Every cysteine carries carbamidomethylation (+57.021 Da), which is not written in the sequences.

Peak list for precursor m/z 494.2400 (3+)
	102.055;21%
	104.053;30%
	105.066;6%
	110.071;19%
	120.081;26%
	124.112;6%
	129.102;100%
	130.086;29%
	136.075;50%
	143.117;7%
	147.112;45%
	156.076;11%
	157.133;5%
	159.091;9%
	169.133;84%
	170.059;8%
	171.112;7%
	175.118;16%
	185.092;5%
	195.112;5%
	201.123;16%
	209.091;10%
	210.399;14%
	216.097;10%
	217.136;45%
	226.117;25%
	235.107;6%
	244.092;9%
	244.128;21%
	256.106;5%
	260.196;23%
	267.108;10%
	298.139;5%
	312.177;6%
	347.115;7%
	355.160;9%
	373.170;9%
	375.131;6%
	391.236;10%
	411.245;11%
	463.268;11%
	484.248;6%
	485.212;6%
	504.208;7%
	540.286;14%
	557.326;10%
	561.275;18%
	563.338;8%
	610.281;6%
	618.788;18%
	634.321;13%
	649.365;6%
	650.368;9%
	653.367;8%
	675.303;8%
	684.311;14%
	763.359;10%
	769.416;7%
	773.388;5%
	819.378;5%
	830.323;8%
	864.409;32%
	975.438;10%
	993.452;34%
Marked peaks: 102.055 [imm. E], 104.053 [imm. M], 129.102 [y1-H2O], 130.086 [y1-NH3], 147.112 [y1], 217.136 [a2], 260.196 [y2], 355.160 [int DKE-H2O], 373.170 [int DKE], 375.131 [int NEM], 391.236 [y3], 504.208 [int MDKE], 561.275 [y9^2+], 610.281 [y10-NH3^2+], 618.788 [y10^2+], 634.321 [y5], 675.303 [y11-H2O^2+], 684.311 [y11^2+], 763.359 [y6], 864.409 [y7], 975.438 [y8-H2O], 993.452 [y8]
Peptide call: LMDKETENEMLK
Estimated probability: 99%
Lower-ranked matches: none found
PTMs: none
Formula: C61H105N15O23S2
Calculated monoisotopic mass: 1479.6949 Da
Cleavages seen: 10 of 11
Protein: Major antigen-like (LOC116302485, A0A6P8ILG1)
Residues: 129-140
Precursor neutral mass: 1479.698 Da
Probable co-eluting peptide: HEAFETDLEVHR [z=3] - 175.118 [y1], 267.108 [b2], 312.177 [y2], 411.245 [y3], 485.212 [b4], 540.286 [y4], 653.367 [y5], 830.323 [b7]

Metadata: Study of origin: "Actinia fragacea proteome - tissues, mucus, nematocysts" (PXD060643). Sample species: Actinia fragacea. Protein digestion was performed with trypsin. The instrument was Q Exactive HF.